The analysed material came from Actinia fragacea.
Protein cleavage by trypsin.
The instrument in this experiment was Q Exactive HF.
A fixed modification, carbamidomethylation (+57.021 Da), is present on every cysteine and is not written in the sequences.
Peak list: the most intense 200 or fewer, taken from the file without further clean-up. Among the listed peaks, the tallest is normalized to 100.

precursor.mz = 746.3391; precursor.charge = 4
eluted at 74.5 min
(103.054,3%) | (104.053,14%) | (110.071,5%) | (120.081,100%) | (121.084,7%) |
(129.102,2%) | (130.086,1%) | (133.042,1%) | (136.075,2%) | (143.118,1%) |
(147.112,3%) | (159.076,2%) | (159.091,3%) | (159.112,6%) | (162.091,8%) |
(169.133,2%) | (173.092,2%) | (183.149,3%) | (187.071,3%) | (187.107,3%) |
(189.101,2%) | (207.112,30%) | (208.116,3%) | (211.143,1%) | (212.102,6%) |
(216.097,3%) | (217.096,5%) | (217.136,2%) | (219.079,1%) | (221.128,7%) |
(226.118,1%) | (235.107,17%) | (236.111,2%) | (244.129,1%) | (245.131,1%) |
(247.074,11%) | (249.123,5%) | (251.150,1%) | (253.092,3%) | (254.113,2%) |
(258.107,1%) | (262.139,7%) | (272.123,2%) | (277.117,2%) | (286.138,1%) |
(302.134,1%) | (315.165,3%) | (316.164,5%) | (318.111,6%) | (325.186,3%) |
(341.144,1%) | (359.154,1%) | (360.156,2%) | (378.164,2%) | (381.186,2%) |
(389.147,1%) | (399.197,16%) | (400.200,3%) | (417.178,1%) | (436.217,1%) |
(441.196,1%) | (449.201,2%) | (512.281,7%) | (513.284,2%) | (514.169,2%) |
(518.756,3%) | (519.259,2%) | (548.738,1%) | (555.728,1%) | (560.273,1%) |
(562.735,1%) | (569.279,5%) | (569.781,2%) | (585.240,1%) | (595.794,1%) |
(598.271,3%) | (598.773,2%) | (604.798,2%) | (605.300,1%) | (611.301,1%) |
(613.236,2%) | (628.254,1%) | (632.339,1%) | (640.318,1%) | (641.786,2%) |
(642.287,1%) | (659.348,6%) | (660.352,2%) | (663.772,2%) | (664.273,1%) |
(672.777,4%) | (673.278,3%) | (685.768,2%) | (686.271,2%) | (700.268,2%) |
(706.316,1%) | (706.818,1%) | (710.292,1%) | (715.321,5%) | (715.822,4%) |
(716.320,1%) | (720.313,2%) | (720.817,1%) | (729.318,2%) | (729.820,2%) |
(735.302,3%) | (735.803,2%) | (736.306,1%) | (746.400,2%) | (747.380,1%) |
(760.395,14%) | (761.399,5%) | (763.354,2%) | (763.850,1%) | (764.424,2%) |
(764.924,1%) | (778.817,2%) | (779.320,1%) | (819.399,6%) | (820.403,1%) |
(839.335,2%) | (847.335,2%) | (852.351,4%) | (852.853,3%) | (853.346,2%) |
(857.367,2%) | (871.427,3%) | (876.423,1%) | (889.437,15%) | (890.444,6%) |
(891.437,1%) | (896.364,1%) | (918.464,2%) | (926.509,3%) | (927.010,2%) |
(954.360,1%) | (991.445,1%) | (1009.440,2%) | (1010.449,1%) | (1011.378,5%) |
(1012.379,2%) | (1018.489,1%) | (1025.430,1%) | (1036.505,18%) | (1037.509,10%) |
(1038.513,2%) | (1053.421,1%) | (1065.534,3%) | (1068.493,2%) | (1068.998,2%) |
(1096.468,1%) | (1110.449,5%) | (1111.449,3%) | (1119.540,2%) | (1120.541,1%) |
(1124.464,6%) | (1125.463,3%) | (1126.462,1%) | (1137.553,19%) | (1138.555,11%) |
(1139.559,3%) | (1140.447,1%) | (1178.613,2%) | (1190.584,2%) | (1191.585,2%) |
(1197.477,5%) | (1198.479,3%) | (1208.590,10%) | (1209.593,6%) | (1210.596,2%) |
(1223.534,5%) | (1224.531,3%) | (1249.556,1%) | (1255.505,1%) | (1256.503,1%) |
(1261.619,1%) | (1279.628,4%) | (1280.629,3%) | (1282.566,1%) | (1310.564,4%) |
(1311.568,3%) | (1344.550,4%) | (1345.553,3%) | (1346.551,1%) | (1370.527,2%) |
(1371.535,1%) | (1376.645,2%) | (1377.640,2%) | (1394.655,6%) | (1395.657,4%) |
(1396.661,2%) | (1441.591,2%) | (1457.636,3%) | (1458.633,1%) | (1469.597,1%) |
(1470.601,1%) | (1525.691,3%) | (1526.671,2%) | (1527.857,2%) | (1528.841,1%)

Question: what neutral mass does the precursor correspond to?
2981.327 Da, the result of (m/z minus 1.00728) times 4.

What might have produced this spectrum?
FSVDCTHPVEDGIMDAATFETFLHDK
Confidence in the match: high
Next best: -

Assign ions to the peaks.
- 104.053: imm(M)
- 110.071: imm(H)
- 120.081: imm(F)
- 121.084: imm(F) M+1
- 129.102: y1-18
- 130.086: y1-17
- 133.042: imm(C(cam))
- 147.112: y1
- 159.076: internal DA-28
- 159.112: internal SV-28
- 173.092: internal AT
- 187.071: internal DA
- 187.107: internal SV
- 207.112: a2
- 208.116: a2 M+1
- 217.096: b2-18
- 217.136: internal IM-28
- 219.079: internal MD-28
- 221.128: internal TF-28
- 235.107: b2
- 236.111: b2 M+1
- 244.129: y2-18
- 245.131: internal IM
- 247.074: internal MD
- 249.123: internal TF
- 251.150: internal LH
- 253.092: internal HD
- 258.107: internal DAA
- 262.139: y2
- 277.117: internal FE
- 286.138: internal DGI
- 302.134: internal SVD
- 316.164: b3-18
- 318.111: internal MDA
- 359.154: internal DAAT
- 360.156: internal IMD
- 378.164: internal TFE
- 381.186: y3-18
- 389.147: internal MDAA
- 399.197: y3
- 400.200: y3 M+1
- 417.178: internal DGIM
- 436.217: y7-18^2
- 441.196: internal PVED
- 449.201: b4
- 512.281: y4
- 513.284: y4 M+1
- 514.169: internal DCTH
- 518.756: y8^2
- 519.259: y8^2 M+1
- 560.273: y9-18^2
- 569.279: y9^2
- 569.781: y9^2 M+1
- 595.794: y10-18^2
- 604.798: y10^2
- 605.300: y10^2 M+1
- 611.301: internal PVEDGI
- 640.318: y11^2
- 659.348: y5
- 660.352: y5 M+1
- 663.772: b12-18^2
- 664.273: b12-18^2 M+1
- 672.777: b12^2
- 673.278: b12^2 M+1
- 720.313: b13-18^2
- 720.817: b13-18^2 M+1
- 729.318: b13^2
- 729.820: b13^2 M+1
- 760.395: y6
- 761.399: y6 M+1
- 763.354: y13^2
- 763.850: y13^2 M+1
- 847.335: b7
- 852.351: b15^2
- 852.853: b15^2 M+1
- 871.427: y7-18
- 889.437: y7
- 890.444: y7 M+1
- 1018.489: y8-18
- 1036.505: y8
- 1037.509: y8 M+1
- 1038.513: y8 M+2
- 1068.493: y19^2
- 1068.998: y19^2 M+1
- 1119.540: y9-18
- 1120.541: y9-18 M+1
- 1137.553: y9
- 1138.555: y9 M+1
- 1139.559: y9 M+2
- 1190.584: y10-18
- 1191.585: y10-18 M+1
- 1208.590: y10
- 1209.593: y10 M+1
- 1210.596: y10 M+2
- 1261.619: y11-18
- 1279.628: y11
- 1280.629: y11 M+1
- 1344.550: b12
- 1345.553: b12 M+1
- 1346.551: b12 M+2
- 1376.645: y12-18
- 1377.640: y12-18 M+1
- 1394.655: y12
- 1395.657: y12 M+1
- 1396.661: y12 M+2
- 1457.636: b13
- 1458.633: b13 M+1
- 1525.691: y13

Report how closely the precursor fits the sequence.
From the calculated m/z, 746.3376, an error of +2.1 ppm follows.

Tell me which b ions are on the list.
b2, b4, b7, b12, b13 and b15.

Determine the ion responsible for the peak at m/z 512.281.
m/z 512.281 = y4; the last 4 residues (LHDK), charge 1+.

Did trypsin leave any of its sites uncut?
No site was missed.